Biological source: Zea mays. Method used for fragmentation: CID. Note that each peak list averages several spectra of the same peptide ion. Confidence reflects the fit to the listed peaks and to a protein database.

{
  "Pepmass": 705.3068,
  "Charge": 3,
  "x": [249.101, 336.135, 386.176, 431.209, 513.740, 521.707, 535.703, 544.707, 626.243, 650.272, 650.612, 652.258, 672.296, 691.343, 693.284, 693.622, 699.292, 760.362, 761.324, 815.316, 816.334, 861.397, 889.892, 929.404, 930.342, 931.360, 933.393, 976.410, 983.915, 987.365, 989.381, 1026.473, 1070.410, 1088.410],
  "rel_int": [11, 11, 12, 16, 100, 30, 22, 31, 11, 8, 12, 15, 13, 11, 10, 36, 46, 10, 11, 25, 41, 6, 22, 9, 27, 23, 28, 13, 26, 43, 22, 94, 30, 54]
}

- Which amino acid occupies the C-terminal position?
  Glutamate, written E.

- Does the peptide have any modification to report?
  Nope.

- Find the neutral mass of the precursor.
  2112.899 Da, the result of (m/z minus 1.00728) times 3.

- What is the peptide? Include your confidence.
  1. THFQDADDGTPLQHQSSTE | 0.99

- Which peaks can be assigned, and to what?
  249.10 y(2) | 336.14 y(3) | 386.18 b(3) | 513.74 y(9)++ | 535.70 b(10)-H2O++ | 544.71 b(10)++ | 691.34 int PLQHQS | 699.29 precursor-H2O+++ | 815.32 b(7) | 816.33 y(7) | 929.40 y(8) | 930.34 b(8) | 931.36 b(8) isotope | 933.39 b(17)++ | 983.92 b(18)++ | 987.37 b(9) | 1026.47 y(9) | 1070.41 b(10)-H2O | 1088.41 b(10)

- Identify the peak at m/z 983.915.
  You are looking at b(18)++ at m/z 983.915, which corresponds to the first 18 residues (THFQDADDGTPLQHQSST), charge 2+.

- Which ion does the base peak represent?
  m/z 513.740 is due to y(9)++, that is, the last 9 residues (PLQHQSSTE), charge 2+.

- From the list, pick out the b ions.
  b3, b7, b8, b9, b10, b17 and b18.